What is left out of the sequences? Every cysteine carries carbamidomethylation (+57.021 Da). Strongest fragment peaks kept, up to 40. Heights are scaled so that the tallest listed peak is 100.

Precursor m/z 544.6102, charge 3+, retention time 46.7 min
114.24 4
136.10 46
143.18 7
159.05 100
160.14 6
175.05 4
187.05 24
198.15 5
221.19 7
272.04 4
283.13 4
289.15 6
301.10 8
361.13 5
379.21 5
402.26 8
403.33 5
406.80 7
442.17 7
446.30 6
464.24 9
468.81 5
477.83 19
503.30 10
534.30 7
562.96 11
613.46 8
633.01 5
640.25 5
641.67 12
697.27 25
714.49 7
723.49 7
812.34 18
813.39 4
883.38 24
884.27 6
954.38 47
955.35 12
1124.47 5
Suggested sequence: SVYGTGIAADGHTLNR (confidence 0.99)
Theoretical neutral mass: 1630.8063 Da
Precursor error: +1.5 ppm
Backbone bonds with an ion: 14 of 15
Stretches of unproven order: S1-V2
Ion assignments:
136.10 → immonium Y
159.05 → a2
175.05 → y1
187.05 → b2
272.04 → y2-NH3
289.15 → y2
379.21 → a4
402.26 → y3
406.80 → y7++
442.17 → y8++
477.83 → y9++
503.30 → y4
534.30 → y10++
562.96 → y11++
613.46 → y12++
640.25 → y5
641.67 → y13++
697.27 → y6
714.49 → y14-H2O++
723.49 → y14++
812.34 → y7
813.39 → y7 iso1
883.38 → y8
884.27 → y8 iso1
954.38 → y9
955.35 → y9 iso1
1124.47 → y11

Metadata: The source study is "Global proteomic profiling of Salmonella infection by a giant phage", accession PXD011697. Organism of origin: Salmonella phage SPN3US. The digestion used trypsin. The instrument used was Orbitrap Fusion Lumos. Fragments were measured at unit resolution, so match them within 0.5 m/z.